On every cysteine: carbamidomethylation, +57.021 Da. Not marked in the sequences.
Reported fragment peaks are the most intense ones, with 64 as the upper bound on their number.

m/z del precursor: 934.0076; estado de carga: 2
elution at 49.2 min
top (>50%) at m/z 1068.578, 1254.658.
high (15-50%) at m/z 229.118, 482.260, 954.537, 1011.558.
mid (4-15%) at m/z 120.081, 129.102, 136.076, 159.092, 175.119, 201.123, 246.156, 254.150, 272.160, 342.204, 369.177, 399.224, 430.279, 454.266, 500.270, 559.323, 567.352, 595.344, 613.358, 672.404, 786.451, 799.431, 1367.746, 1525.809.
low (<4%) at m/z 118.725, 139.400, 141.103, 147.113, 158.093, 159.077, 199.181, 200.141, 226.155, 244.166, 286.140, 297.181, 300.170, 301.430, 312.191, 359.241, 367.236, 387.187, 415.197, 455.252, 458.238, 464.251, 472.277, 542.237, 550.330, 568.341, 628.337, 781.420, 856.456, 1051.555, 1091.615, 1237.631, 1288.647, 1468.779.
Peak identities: [(1068.578, "y11"), (1254.658, "y12"), (1011.558, "y10"), (482.260, "b5-H2O"), (954.537, "y9"), (229.118, "b2"), (1367.746, "y13"), (201.123, "a2"), (430.279, "y4"), (595.344, "b6-H2O"), (254.150, "int(LGT-H2O)"), (159.092, "W immonium"), (342.204, "b3"), (175.119, "y1"), (500.270, "b5"), (246.156, "y2"), (1525.809, "y15"), (672.404, "y6"), (399.224, "b4"), (786.451, "y7"), (613.358, "b6"), (559.323, "y5"), (799.431, "b7"), (272.160, "int(LGT)"), (159.077, "int(GT)"), (472.277, "a5"), (781.420, "b7-H2O"), (359.241, "y3"), (1468.779, "y14"), (1051.555, "y11-NH3"), (300.170, "int(LW)"), (458.238, "int(GTLW)"), (158.093, "y1-NH3"), (1237.631, "y12-NH3"), (856.456, "b8")]
Potential peptides:
  DLLGTLWGGPANLEAIAR: confident
Monoisotopic mass: 1865.9999 Da
Cleavages seen: 15 of 17
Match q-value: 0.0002
Residues the ladder does not order: D1-L2, P10-A11

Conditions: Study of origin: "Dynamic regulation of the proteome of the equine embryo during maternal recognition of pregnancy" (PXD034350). Sample: Equus caballus. Sample details: material: embryo (conceptus). The protease here was trypsin. For these measurements the instrument was Q Exactive HF and fragmentation was done by HCD.